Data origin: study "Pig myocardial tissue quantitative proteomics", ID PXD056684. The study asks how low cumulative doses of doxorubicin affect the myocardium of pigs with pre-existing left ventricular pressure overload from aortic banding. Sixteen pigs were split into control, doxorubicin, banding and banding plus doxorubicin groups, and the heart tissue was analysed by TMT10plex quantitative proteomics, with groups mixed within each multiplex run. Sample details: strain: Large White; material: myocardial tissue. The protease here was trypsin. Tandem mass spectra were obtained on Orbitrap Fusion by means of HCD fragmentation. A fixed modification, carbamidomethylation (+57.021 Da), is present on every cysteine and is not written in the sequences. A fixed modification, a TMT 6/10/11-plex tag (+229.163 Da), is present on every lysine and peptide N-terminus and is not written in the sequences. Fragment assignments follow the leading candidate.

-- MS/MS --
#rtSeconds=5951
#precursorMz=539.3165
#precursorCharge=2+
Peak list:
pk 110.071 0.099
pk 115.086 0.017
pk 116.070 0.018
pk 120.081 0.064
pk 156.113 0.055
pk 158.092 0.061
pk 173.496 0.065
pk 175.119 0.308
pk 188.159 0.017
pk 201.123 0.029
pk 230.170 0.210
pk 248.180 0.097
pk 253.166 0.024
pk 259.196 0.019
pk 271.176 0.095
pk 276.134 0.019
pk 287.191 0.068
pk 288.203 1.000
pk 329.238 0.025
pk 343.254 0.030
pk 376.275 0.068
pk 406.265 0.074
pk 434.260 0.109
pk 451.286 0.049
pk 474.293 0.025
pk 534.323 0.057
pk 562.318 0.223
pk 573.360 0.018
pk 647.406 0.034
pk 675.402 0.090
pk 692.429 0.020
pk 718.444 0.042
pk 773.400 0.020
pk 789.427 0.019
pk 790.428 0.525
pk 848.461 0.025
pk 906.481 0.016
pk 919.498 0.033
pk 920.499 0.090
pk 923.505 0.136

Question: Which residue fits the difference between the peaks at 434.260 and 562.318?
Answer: Peak-to-peak difference 128.058; matches glutamine (Q), residue mass 128.059.

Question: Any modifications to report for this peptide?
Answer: None to report.

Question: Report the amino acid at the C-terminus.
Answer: R, arginine.

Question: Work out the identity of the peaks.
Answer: y1 175.119, y2 288.203, b1 287.191, b2 434.260, b3 562.318, b4 675.402, b5 790.428, y1-17 158.092, y2-17 271.176, b5-17 773.400, a1 259.196, a2 406.265, a3 534.323, a4 647.406, int. FQ 276.134, F immonium 120.081, whole tag 230.170

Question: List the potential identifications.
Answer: GFQLDLR
Estimated confidence: confident

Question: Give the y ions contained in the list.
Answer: y1 and y2.

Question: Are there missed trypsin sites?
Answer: It has none.